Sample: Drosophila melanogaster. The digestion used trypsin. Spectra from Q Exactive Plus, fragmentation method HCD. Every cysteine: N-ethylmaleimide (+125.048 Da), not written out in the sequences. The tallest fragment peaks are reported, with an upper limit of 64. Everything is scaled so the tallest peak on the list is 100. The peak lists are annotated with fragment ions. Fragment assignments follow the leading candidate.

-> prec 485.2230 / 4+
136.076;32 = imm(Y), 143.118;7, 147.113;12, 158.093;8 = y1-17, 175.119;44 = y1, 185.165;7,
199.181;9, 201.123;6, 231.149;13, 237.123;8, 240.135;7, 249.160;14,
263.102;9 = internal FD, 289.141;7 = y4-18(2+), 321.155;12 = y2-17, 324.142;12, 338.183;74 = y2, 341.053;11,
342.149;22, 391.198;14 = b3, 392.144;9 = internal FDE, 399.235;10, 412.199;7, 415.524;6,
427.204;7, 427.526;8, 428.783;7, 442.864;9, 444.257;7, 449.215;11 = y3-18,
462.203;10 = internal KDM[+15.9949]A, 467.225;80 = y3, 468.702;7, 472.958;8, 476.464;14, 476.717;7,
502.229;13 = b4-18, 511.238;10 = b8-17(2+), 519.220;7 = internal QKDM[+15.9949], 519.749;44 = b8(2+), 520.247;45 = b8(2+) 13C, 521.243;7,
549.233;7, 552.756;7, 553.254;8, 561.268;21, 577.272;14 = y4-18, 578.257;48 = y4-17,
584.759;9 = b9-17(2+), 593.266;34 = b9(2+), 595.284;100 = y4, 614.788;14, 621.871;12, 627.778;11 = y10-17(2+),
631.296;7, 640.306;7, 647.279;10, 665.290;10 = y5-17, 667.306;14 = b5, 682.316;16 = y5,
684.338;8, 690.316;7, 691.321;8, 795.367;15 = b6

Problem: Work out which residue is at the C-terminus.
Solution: It is arginine (R).

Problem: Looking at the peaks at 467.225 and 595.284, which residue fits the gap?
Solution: The gap equals 128.059 and corresponds to glutamine (Q), which has a residue mass of 128.059.

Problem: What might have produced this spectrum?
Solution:
- KFDEFQKDM[+15.9949]ASQEYR (prob. 0.99)